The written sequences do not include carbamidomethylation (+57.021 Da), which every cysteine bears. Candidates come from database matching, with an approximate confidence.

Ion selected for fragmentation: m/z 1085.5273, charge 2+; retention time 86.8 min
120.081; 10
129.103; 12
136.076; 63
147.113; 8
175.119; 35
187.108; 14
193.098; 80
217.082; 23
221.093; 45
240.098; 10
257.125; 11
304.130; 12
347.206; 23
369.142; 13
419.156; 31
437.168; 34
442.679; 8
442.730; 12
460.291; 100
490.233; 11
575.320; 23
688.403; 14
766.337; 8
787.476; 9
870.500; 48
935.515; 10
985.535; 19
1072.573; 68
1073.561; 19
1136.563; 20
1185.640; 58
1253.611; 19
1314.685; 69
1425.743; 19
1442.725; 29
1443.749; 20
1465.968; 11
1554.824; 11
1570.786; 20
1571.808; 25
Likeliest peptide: GYTDVQQELSDM(+15.99)VLDLATR
Match confidence: firm, 99%
Close rivals: -
PTMs: oxidation on M12 | Formula: C91H148N24O35S | Calculated monoisotopic mass: 2169.0260 Da | Share of listed intensity explained: 57% | Cleavages seen: 9 of 18 | From protein: Elongation factor Ts (tsf, A0AA87TEG1)
Matched peaks:
136.08,immonium Y
175.12,y1
193.10,a2
217.08,int. TD
221.09,b2
257.13,int. QQ
304.13,b3-18
347.21,y3
419.16,b4-18
437.17,b4
460.29,y4
575.32,y5
688.40,y6
787.48,y7
985.54,y9-64
1072.57,y10-64
1136.56,y10

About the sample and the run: Sample conditions: organism: Treponema sp. T19; material: cell pellet. Peptides were produced with trypsin as the protease. Data were collected on Q Exactive.